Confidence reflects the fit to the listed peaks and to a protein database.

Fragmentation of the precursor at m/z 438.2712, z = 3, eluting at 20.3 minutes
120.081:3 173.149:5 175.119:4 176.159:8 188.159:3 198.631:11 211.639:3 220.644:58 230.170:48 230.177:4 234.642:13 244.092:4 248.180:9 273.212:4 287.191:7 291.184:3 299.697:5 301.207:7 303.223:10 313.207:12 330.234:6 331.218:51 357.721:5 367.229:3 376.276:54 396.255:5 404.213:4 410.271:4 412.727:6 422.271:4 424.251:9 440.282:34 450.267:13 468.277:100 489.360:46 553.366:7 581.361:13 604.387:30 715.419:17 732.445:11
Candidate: (+229.16)-THLQDLK(+229.16) (99%)
PTMs: a TMT 6/10/11-plex tag on the N-terminus and a TMT 6/10/11-plex tag on K7 | Calculated mass: 1311.7916 Da | Bonds covered: 6 of 6 | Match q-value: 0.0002
Peak assignments: b(2) (468.277); y(1) (376.276); b(1) (331.218); cleaved tag (230.170); y(2) (489.360); a(2) (440.282); y(3) (604.387); y(4)-17 (715.419); b(2)-18 (450.267); b(3) (581.361); b(2)^2 (234.642); y(4) (732.445); a(1) (303.223); a(3) (553.366); b(5)^2 (412.727); y(4)-18^2 (357.721); b(5)-17^2 (404.213); internal-QD (244.092); b(3)^2 (291.184)

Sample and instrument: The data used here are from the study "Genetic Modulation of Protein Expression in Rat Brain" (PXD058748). The analysed material came from Rattus norvegicus. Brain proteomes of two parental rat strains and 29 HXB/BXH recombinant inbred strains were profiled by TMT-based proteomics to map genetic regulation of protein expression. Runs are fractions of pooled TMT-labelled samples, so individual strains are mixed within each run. Proteolysis was carried out with trypsin. Precursors were fragmented using HCD; instrument: Orbitrap Fusion.